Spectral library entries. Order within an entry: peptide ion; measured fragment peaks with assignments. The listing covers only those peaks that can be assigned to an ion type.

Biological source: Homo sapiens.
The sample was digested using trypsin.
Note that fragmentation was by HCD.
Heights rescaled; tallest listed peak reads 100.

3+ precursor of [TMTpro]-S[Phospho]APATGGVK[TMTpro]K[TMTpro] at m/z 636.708
305.214	18	tag ion
445.272	18	b2-98
451.319	21	y1
548.869	6	y5^2+
599.394	4	y6^2+
604.049	100	p-98^3+
613.361	4	b4-98
630.705	4	p-18^3+
683.438	19	y8^2+
718.956	11	y9^2+
1096.730	4	y5
Match confidence: 99%

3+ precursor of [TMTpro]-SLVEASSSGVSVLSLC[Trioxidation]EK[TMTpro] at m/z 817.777
159.112	9	internal VS-28
169.097	5	internal VS-18
187.107	9	internal VS
305.213	10	tag ion
392.245	10	b1
451.318	100	y1
505.329	28	b2
562.351	9	y2-18
576.403	4	a3
580.361	80	y2
604.397	44	b3
731.354	25	y3
733.439	51	b4
804.476	33	b5
844.439	4	y4
873.498	6	b6-18
891.509	19	b6
931.469	5	y5
960.528	7	b7-18
978.540	9	b7
1044.555	5	y6
1047.560	4	b8-18
1065.572	4	b8
1104.582	7	b9-18
1122.592	14	b9
1221.663	7	b10
1290.681	6	b11-18
Match confidence: 90%